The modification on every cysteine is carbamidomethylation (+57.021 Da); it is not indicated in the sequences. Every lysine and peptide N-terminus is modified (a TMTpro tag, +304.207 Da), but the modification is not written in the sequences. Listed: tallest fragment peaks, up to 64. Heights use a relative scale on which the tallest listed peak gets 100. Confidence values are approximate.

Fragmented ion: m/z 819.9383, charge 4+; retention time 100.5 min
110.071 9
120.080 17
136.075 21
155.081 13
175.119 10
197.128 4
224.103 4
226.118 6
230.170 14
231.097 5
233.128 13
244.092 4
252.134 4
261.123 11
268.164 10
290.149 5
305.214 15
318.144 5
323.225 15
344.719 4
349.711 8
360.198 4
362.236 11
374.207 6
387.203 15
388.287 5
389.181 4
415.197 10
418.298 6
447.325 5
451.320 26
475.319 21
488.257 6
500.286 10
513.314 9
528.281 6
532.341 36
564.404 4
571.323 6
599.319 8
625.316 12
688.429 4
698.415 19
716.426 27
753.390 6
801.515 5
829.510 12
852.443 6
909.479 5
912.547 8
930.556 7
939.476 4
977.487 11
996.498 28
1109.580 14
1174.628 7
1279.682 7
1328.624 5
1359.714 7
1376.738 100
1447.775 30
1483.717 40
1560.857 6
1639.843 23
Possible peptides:
- GLGPSLTEDQPGPYLAPGLLGSNIHQQGR (confidence 99%)
Modified residues: only the fixed ones
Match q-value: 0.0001
Source protein: Bcl2-associated agonist of cell death (Bad, Q61337)
Residues: 63-91
Fragment assignments:
1376.738: y13+
532.341: b3+
1447.775: y14+
996.498: y9+
716.426: b5+
475.319: b2+
136.075: Imm-Y
698.415: b5-H2O+
305.214: tag ion
1109.580: y10+
233.128: int. PY-CO
155.081: int. GP
625.316: y5+
829.510: b6+
362.236: b1+
261.123: int. PY
268.164: int. LGP
415.197: int. PGPY
175.119: y1+
110.071: Imm-H
912.547: b7-H2O+
599.319: int. PGPYLA
1174.628: b9+
1279.682: y12+
1359.714: y13-NH3+
930.556: b7+
374.207: int. PYL
528.281: int. PGPYL
852.443: y7+
226.118: int. QP
1560.857: y15+
488.257: y4+
801.515: a6+
231.097: int. TE
447.325: a2+
318.144: int. GPY
360.198: y3+
939.476: y8+
244.092: int. DQ
688.429: a5+
252.134: int. PGP

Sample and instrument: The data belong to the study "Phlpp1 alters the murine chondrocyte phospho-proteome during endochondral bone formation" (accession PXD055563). The biological material was derived from Mus musculus. The sample: material: chondrocytes; extract: total protein (unenriched); fraction: 07. The proteins were cleaved with trypsin. Instrument = Orbitrap Fusion Lumos.